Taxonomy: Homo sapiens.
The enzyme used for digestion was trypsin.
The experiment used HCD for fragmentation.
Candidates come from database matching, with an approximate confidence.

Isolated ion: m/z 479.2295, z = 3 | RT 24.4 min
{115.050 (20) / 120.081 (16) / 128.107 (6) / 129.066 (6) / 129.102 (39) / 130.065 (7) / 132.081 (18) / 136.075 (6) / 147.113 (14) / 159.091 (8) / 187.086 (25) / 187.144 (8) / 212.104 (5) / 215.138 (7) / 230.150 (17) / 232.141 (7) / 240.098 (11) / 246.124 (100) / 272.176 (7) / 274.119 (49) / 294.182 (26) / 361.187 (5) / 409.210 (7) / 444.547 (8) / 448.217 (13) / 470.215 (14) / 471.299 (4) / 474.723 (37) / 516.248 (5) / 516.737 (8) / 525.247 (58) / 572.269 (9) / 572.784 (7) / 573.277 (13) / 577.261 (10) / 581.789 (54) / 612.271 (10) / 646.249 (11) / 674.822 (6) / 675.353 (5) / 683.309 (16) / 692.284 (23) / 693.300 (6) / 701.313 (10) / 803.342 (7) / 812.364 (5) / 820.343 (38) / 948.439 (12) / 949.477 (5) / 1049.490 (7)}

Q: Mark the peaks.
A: 232.141 -> y(2) | 361.187 -> y(3) | 448.217 -> y(4) | 577.261 -> y(5) | 692.284 -> y(6) | 820.343 -> y(7) | 948.439 -> y(8) | 474.723 -> y(8)^2 | 1049.490 -> y(9) | 525.247 -> y(9)^2 | 581.789 -> y(10)^2 | 674.822 -> y(11)^2 | 274.119 -> b(2) | 516.248 -> y(9)-H2O^2 | 516.737 -> y(9)-NH3^2 | 572.784 -> y(10)-H2O^2 | 573.277 -> y(10)-NH3^2 | 246.124 -> a(2) | 187.144 -> internal IT-CO | 215.138 -> internal IT | 230.150 -> internal TK | 159.091 -> Imm-W

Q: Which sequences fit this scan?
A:
1. SWITKQDESEGR (confident)